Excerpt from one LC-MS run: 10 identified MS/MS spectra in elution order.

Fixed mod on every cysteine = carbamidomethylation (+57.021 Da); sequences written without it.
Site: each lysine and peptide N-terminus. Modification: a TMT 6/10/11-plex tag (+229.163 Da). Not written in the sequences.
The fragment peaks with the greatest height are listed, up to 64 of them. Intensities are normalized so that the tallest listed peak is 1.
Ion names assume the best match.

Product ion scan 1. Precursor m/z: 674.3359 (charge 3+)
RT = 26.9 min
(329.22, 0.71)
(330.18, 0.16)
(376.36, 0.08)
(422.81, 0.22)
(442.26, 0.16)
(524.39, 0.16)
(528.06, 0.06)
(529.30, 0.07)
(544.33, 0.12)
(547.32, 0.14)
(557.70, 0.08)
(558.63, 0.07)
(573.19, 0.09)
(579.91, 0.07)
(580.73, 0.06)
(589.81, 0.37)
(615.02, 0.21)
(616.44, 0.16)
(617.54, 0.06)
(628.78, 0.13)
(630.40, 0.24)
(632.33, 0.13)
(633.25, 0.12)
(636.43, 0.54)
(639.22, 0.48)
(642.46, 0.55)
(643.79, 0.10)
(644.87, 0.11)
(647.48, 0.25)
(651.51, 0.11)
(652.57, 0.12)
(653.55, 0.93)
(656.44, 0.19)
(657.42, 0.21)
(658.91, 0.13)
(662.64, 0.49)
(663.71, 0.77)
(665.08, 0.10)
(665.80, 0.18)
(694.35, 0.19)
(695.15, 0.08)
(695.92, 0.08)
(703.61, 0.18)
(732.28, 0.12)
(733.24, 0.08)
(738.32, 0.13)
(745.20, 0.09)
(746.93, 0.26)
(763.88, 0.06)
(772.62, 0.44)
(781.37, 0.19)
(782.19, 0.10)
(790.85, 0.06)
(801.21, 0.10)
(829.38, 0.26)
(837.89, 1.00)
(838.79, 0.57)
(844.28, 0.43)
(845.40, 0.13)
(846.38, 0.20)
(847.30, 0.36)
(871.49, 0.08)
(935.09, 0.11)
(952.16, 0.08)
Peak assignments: [(837.89, "b14-H2O(2+)"), (329.22, "y3"), (639.22, "b10(2+)"), (847.30, "b14(2+)"), (829.38, "b6-NH3 or y8-NH3"), (746.93, "b12(2+)"), (846.38, "y8 or b6"), (703.61, "b11(2+)"), (524.39, "b8(2+)"), (616.44, "y6"), (442.26, "y4"), (732.28, "b4"), (745.20, "y7"), (529.30, "y5"), (617.54, "y6 isotope")]
ID: M[Oxidation]QQVGGNSQTESSLPGR
How sure: near certain, 99%
Monoisotopic mass: 2019.9847 Da | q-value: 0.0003 | Organism: Homo sapiens

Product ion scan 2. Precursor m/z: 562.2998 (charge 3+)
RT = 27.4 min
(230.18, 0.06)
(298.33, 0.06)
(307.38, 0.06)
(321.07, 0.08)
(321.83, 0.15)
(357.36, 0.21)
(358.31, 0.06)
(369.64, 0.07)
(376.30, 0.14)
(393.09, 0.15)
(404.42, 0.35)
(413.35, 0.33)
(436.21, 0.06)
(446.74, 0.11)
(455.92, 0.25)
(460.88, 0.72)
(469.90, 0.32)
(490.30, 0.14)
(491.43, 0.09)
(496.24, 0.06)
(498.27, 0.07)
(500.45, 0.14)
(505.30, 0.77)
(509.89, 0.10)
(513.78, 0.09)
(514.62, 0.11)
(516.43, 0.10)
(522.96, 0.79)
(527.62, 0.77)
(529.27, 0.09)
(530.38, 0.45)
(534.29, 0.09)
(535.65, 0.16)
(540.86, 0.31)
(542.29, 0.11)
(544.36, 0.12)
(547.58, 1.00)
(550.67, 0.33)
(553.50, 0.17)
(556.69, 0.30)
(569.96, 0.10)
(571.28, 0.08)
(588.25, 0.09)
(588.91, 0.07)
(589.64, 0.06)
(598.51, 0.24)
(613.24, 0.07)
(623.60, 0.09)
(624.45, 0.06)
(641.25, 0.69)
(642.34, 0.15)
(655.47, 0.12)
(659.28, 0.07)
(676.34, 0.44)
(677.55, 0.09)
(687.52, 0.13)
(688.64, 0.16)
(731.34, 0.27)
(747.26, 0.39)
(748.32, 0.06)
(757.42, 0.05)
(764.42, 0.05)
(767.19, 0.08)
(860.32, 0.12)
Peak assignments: [(547.58, "y3"), (522.96, "y8(2+)"), (505.30, "b7(2+)"), (460.88, "b6-H2O(2+)"), (641.25, "b3"), (676.34, "y4"), (747.26, "y5"), (413.35, "b5(2+)"), (469.90, "b6(2+)"), (598.51, "b9(2+)"), (642.34, "b3 isotope"), (490.30, "y2"), (376.30, "y1"), (655.47, "b10(2+)"), (860.32, "y6"), (569.96, "b8(2+)"), (529.27, "y3-H2O"), (321.07, "b3(2+)"), (369.64, "b4(2+)"), (659.28, "y4-NH3"), (613.24, "a3"), (748.32, "y5 isotope"), (496.24, "b7-H2O(2+)")]
ID: CNHPSLAEGNK
How sure: near certain, 99%
Monoisotopic mass: 1683.8768 Da | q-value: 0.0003 | Organism: Homo sapiens

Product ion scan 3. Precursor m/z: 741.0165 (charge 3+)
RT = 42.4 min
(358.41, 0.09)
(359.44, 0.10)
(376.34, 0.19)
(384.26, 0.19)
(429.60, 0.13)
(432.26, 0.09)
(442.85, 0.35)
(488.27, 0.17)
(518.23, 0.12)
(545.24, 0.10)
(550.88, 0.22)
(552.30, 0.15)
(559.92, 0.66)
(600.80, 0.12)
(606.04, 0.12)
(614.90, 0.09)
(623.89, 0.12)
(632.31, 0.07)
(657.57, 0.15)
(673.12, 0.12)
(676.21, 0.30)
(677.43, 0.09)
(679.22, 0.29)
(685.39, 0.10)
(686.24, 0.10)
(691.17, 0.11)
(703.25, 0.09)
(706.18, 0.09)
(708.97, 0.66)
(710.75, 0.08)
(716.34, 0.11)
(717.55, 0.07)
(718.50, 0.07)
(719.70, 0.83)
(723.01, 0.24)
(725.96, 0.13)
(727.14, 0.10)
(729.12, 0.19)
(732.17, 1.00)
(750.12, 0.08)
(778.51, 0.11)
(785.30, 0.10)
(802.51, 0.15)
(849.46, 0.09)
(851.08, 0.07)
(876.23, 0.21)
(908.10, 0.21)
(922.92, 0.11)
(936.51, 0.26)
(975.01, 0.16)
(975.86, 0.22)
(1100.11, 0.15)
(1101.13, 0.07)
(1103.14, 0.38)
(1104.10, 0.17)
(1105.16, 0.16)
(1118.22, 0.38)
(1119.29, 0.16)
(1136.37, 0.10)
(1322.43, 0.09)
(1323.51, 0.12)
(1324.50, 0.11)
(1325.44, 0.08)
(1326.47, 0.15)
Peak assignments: [(559.92, "y11(2+)"), (1103.14, "b7"), (1118.22, "y11"), (908.10, "y9"), (876.23, "b5"), (1104.10, "b7 isotope"), (975.01, "b6 or b16(2+)"), (1119.29, "y11 isotope"), (657.57, "b9(2+)"), (623.89, "y12(2+)"), (673.12, "y13(2+)"), (750.12, "y7"), (851.08, "y8")]
ID: QCPTCVQPLGTCSSGSPR
How sure: near certain, 99%
Monoisotopic mass: 2220.0288 Da | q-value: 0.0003 | Organism: Homo sapiens

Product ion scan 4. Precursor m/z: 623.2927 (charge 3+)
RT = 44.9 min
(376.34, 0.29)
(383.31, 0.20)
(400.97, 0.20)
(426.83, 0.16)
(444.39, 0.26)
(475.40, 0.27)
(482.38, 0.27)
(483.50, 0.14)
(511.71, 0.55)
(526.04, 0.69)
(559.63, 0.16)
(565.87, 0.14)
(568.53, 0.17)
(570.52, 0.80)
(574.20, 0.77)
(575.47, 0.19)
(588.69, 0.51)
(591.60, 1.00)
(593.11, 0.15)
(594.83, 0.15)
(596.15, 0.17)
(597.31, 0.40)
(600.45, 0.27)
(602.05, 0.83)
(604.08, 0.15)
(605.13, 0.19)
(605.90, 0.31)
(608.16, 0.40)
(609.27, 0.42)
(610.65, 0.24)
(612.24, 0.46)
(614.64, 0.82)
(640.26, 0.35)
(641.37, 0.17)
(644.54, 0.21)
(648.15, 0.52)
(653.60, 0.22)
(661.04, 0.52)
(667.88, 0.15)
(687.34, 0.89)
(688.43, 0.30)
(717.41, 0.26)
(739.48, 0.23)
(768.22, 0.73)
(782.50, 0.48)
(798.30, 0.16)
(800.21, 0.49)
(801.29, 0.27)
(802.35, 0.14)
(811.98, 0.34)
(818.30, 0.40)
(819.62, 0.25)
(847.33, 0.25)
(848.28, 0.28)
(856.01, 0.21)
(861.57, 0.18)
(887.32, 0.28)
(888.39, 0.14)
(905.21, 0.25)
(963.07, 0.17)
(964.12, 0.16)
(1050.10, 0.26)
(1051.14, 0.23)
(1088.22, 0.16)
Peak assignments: [(591.60, "y9(2+)"), (687.34, "b5"), (614.64, "b9(2+)"), (574.20, "b4"), (648.15, "y10(2+)"), (800.21, "y6"), (818.30, "b6"), (640.26, "y5"), (811.98, "b12(2+)"), (605.90, "b9-H2O(2+)"), (688.43, "b5 isotope"), (482.38, "y7(2+)"), (801.29, "y6 isotope"), (847.33, "b13(2+)"), (641.37, "y5 isotope")]
ID: AASDLMSYCEQHAR
How sure: near certain, 99%
Monoisotopic mass: 1866.8556 Da | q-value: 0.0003 | Organism: Homo sapiens

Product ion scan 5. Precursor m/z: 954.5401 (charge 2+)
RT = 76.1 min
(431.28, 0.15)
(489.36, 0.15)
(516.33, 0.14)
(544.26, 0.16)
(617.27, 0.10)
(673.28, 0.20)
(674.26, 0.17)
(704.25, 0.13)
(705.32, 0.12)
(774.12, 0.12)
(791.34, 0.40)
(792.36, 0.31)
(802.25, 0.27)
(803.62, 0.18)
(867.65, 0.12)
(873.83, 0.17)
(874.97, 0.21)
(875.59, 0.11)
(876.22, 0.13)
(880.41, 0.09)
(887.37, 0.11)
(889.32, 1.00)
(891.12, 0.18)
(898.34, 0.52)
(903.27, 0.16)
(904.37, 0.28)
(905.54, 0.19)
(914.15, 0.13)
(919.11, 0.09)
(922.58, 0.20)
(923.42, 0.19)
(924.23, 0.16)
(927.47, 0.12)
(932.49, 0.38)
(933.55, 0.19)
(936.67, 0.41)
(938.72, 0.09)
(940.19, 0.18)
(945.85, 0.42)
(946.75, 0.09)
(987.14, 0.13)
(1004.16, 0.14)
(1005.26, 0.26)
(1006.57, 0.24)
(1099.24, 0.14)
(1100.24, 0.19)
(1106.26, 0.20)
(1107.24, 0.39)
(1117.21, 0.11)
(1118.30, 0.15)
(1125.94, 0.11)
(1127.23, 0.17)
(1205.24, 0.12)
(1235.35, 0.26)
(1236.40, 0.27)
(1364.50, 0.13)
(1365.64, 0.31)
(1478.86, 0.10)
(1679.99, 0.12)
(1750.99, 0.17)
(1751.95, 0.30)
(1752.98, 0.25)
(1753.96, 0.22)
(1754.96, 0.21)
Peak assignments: [(889.32, "b12(2+)"), (945.85, "parent-H2O(2+)"), (791.34, "y5"), (904.37, "y6"), (802.25, "b5"), (1005.26, "y7"), (1235.35, "y9"), (1106.26, "y8"), (673.28, "b4"), (905.54, "y6 isotope"), (903.27, "b6"), (544.26, "b3"), (431.28, "b2"), (489.36, "y2"), (1004.16, "b7"), (516.33, "a3"), (1364.50, "y10"), (704.25, "y4"), (774.12, "a5 or y5-NH3"), (887.37, "y6-NH3"), (617.27, "y3")]
ID: SNIEETTISSQKI
How sure: near certain, 99%
Monoisotopic mass: 1907.0617 Da | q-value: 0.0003 | Organism: Homo sapiens

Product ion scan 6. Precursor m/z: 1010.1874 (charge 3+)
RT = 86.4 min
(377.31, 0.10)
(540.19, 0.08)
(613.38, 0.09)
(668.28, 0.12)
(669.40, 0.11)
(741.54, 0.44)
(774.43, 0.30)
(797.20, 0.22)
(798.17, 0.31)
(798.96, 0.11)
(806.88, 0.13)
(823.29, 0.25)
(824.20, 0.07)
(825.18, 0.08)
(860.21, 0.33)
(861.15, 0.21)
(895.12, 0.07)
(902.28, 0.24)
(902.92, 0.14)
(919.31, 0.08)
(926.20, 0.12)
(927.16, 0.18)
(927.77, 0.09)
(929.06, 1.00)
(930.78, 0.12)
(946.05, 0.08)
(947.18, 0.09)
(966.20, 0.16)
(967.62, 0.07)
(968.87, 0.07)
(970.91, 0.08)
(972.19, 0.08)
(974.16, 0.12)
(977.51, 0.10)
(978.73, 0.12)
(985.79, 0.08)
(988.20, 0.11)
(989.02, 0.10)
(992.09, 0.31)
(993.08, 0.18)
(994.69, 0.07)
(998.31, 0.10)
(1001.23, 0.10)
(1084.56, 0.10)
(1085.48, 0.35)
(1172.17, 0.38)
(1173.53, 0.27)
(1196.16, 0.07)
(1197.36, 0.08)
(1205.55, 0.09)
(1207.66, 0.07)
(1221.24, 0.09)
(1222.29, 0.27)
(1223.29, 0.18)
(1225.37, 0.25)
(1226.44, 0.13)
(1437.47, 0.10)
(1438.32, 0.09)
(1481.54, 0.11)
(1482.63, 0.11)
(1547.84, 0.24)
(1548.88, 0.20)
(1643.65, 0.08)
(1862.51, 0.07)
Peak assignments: [(929.06, "b16(2+)"), (741.54, "y14(2+)"), (1172.17, "y11"), (1085.48, "b19(2+)"), (860.21, "y8"), (774.43, "b13(2+)"), (1225.37, "b10"), (823.29, "b14(2+)"), (902.28, "y17(2+)"), (861.15, "y8 isotope"), (1226.44, "b10 isotope"), (926.20, "b7"), (1482.63, "y14 isotope"), (988.20, "y9"), (1481.54, "y14"), (1437.47, "b26(2+)"), (977.51, "b17(2+)"), (613.38, "b10(2+)"), (1197.36, "a10"), (540.19, "b3-H2O"), (825.18, "b6"), (1207.66, "b10-H2O")]
ID: RATLGPTPTTPPQPPDPSQPPPGPMQH
How sure: very likely, 90%
Monoisotopic mass: 3027.5439 Da | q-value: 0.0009 | Organism: Homo sapiens

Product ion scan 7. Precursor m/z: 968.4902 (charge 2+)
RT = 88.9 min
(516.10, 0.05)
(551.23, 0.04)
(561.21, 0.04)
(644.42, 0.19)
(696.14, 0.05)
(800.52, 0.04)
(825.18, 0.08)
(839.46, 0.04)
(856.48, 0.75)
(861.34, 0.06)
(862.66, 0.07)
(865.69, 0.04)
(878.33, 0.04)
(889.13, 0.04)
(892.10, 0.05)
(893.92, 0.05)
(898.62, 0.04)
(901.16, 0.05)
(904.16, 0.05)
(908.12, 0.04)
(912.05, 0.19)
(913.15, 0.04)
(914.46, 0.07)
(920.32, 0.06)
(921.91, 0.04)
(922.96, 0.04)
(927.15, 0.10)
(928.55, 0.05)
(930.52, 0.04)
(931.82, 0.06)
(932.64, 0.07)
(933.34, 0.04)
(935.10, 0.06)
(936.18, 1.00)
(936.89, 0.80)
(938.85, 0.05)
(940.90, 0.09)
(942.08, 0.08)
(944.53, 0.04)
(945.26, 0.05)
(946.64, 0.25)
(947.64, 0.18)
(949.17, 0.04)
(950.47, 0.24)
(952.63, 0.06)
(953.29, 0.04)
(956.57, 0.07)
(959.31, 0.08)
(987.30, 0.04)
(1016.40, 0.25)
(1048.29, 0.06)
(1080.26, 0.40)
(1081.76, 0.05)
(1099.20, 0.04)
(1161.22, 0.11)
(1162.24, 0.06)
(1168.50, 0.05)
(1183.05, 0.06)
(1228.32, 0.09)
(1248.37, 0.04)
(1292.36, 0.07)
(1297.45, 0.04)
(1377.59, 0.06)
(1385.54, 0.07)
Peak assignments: [(856.48, "y8"), (1080.26, "b7"), (644.42, "y6"), (1228.32, "y11"), (959.31, "parent-H2O(2+)"), (1292.36, "b9"), (561.21, "b3"), (953.29, "y9-H2O")]
ID: SMLM[Oxidation]EQDPDVAVTVR
How sure: very likely, 85%
Monoisotopic mass: 1934.9644 Da | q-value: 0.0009 | Organism: Homo sapiens

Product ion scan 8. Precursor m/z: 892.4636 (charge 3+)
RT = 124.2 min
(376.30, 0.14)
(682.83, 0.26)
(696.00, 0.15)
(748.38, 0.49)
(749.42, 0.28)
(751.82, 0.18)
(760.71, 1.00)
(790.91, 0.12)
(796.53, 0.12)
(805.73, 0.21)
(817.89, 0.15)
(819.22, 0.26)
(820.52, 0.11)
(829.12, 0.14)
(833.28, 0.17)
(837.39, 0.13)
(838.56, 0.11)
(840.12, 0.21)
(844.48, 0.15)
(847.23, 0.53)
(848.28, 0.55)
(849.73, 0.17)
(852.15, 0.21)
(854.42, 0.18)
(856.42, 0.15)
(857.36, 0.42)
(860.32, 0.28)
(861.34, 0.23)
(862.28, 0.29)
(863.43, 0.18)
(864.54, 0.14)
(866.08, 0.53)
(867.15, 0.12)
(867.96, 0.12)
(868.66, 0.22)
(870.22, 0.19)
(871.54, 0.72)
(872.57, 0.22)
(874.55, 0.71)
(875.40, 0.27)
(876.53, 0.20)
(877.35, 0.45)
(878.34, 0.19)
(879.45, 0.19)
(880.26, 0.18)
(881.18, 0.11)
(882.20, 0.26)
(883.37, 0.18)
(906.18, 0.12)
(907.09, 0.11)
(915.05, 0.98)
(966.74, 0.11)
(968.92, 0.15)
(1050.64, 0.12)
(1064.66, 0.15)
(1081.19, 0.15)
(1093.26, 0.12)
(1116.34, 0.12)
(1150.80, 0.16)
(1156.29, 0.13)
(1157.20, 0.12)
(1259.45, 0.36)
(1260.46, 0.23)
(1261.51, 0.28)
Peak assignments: [(760.71, "y11(2+)"), (915.05, "y14(2+)"), (866.08, "y13(2+)"), (847.23, "b5"), (748.38, "b4"), (749.42, "b4 isotope"), (817.89, "y12(2+)"), (696.00, "y10(2+)"), (829.12, "b12(2+)")]
ID: IEEFVPPDENCPLKEASSR
How sure: very likely, 90%
Monoisotopic mass: 2674.3678 Da | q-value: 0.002 | Organism: Homo sapiens

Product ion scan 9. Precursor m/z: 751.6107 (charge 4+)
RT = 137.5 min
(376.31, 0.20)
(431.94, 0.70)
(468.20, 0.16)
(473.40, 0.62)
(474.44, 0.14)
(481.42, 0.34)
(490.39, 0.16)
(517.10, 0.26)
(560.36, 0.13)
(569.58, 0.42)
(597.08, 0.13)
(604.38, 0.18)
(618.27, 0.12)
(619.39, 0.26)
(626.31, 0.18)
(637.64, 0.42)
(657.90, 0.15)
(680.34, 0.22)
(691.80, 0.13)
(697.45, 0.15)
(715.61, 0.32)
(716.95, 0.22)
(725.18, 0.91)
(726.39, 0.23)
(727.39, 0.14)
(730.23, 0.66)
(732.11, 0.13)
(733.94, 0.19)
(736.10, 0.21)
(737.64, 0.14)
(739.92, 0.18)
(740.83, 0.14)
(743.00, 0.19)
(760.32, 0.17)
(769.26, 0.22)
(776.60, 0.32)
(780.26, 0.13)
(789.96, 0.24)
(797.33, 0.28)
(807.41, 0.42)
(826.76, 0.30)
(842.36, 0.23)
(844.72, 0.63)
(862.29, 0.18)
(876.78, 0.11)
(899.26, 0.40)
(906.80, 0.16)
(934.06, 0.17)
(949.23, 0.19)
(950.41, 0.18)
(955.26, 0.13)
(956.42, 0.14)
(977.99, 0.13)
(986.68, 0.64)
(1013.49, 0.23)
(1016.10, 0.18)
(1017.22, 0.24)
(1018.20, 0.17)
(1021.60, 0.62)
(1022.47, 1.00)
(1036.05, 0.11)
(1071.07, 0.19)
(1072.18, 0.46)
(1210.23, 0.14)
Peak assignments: [(725.18, "b5"), (431.94, "b6(2+)"), (986.68, "y13(2+)"), (1021.60, "y14(2+)"), (899.26, "b14(2+)"), (481.42, "b7(2+)"), (826.76, "y11(2+)"), (797.33, "y4"), (619.39, "y3-H2O"), (842.36, "b13(2+)"), (376.31, "y1"), (626.31, "b4"), (862.29, "b6"), (604.38, "y7(2+)"), (906.80, "y12(2+)"), (490.39, "y2"), (955.26, "b15(2+)")]
ID: EGPLVHVACCCGNILCHCFNK
How sure: near certain, 99%
Monoisotopic mass: 3002.4211 Da | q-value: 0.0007 | Organism: Homo sapiens

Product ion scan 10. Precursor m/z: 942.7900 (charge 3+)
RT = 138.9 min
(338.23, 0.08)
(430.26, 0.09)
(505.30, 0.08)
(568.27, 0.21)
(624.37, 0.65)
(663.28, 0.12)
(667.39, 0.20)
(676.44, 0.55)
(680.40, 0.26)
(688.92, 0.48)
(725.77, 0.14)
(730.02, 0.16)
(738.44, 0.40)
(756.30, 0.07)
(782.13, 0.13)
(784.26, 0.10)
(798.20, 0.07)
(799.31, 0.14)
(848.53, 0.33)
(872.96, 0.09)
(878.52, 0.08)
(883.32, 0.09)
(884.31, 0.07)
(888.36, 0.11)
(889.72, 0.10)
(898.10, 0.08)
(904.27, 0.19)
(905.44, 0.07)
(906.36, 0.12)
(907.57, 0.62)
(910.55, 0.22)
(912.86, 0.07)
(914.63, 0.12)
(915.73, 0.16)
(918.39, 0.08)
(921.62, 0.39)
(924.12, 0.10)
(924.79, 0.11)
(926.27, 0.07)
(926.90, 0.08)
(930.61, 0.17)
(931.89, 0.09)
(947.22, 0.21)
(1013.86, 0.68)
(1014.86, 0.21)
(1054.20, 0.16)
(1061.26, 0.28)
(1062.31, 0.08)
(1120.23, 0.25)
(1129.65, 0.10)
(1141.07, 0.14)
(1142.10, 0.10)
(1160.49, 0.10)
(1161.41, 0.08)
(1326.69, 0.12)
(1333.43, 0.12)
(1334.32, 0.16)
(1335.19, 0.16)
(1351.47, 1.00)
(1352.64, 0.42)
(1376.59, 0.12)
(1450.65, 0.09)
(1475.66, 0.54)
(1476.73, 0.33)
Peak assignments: [(1351.47, "y12"), (1013.86, "b17-H2O(2+)"), (624.37, "b9(2+)"), (676.44, "y12(2+)"), (1475.66, "b11"), (688.92, "b10(2+)"), (1352.64, "y12 isotope"), (738.44, "b11(2+)"), (848.53, "b6"), (1476.73, "b11 isotope"), (1061.26, "b8"), (568.27, "y4"), (947.22, "b7"), (667.39, "y5 or y12-H2O(2+)"), (1054.20, "y18(2+) or y9"), (725.77, "y13(2+)"), (782.13, "y6"), (1326.69, "b22(2+)"), (1376.59, "b10"), (1160.49, "y20-H2O(2+)"), (883.32, "y7"), (1450.65, "y13"), (1062.31, "b8 isotope"), (338.23, "y2")]
ID: SATCAQVNWEVPLSNGTDVTEYR
How sure: near certain, 99%
Monoisotopic mass: 2825.3493 Da | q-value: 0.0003 | Organism: Homo sapiens

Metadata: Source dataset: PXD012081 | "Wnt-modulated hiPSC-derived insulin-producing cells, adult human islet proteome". Biological source: Homo sapiens. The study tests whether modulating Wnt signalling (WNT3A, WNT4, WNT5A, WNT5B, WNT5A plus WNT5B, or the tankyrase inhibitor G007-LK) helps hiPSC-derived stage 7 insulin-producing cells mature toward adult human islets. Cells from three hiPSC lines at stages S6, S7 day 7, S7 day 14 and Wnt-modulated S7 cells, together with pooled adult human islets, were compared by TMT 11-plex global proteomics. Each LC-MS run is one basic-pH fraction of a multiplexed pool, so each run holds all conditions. Experimental condition: run type: fraction series; material: hiPSC-derived pancreatic endocrine cells and adult pancreatic islets (mixed in TMT pool); extract: basic pH reversed-phase peptide fraction. The enzyme used for digestion was trypsin. Tandem mass spectra were obtained on Orbitrap Fusion by means of CID fragmentation. Fragments were measured at unit resolution, so match them within 0.5 m/z.